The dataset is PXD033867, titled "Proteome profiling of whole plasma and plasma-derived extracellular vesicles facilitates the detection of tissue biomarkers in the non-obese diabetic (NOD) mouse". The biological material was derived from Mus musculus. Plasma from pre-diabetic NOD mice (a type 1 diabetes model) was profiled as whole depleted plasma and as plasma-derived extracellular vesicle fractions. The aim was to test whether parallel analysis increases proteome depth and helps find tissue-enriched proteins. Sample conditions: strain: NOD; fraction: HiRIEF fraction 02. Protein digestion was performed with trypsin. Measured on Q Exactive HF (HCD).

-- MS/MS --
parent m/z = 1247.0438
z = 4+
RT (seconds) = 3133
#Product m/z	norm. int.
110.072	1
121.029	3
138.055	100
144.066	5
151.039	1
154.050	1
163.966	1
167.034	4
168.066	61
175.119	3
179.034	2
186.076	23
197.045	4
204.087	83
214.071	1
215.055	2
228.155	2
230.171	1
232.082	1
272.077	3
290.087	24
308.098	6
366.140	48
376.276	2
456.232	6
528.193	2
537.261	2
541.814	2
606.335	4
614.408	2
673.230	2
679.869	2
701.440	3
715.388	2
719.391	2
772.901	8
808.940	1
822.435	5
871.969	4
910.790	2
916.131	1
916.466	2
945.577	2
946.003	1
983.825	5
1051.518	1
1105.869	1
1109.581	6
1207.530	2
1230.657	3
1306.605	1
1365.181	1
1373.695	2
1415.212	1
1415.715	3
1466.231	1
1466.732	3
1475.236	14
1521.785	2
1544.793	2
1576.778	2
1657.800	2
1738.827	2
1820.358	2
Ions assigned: 175.12 is y1 +R, 456.23 is y4 +SGH, 614.41 is b4, 701.44 is b5 +S, 541.81 is b8 2+ +PFH, 606.34 is b9 2+ +E, 679.87 is b10 2+ +F, 715.39 is b11 2+ +A, 1544.79 is b12 +D, 772.90 is b12 2+, 822.44 is b13 2+ +V, 871.97 is b14 2+ +V, 138.06 is oxonium HexNAc fragment, 144.07 is oxonium HexNAc fragment, 168.07 is oxonium HexNAc-2H2O, 186.08 is oxonium HexNAc-H2O, 204.09 is oxonium HexNAc, 290.09 is oxonium NeuGc-H2O, 308.10 is oxonium NeuGc, 366.14 is oxonium HexHexNAc, 528.19 is oxonium Hex2HexNAc, 916.13 is Y0 3+, 983.83 is Y1 3+, 1051.52 is Y2 3+, 1373.70 is Y0 2+, 1475.24 is Y1 2+, 1576.78 is Y2 2+, 1657.80 is Y3 2+, 1738.83 is Y4 2+, 110.07 is immonium H, 230.17 is whole tag, 916.47 is Y0 3+ isotope
Candidates:
* (tmt)-TLGISPFHEFADVVFTAN(HexNAc4Hex5NeuGc2)DSGHR isolated at M+2, 0.90
Theoretical neutral mass: 4982.1336 Da
Protein's organism: Mus musculus
Observed mass: 4984.146 Da (M+2 peak)